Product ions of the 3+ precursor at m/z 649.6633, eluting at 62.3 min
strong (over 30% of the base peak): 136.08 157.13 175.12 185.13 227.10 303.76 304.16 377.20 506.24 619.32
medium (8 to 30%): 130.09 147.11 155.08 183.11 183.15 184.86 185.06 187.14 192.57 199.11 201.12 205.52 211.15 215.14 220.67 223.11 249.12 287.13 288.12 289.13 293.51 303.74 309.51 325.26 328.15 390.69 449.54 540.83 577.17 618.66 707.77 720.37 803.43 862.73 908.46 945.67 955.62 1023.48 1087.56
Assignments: 175.12 -> y1, 377.20 -> y3, 506.24 -> y4, 619.32 -> y5, 720.37 -> y6, 908.46 -> y8, 1023.48 -> y9, 185.13 -> b2, 289.13 -> y2-NH3, 157.13 -> a2, 288.12 -> int. ETG, 328.15 -> int. PET
Best hit: LALPETGELDSTTLEAMR (very likely)
Chemical formula: C82H139N21O31S; Calculated mass: 1945.9667 Da; Mass error: +0.7 ppm; Explained intensity: 37%; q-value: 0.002; Measured neutral mass: 1945.968 Da; Order not fixed by the main ion series: L1-A2, L3-L9, S11-T12, A16-M17

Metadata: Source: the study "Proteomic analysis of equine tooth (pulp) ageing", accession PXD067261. The sample is from Equus caballus. Conditions of this sample: material: dental pulp of cheek tooth; extract: guanidine hydrochloride extract. The proteins underwent trypsin digestion. MS/MS acquired on Q Exactive HF.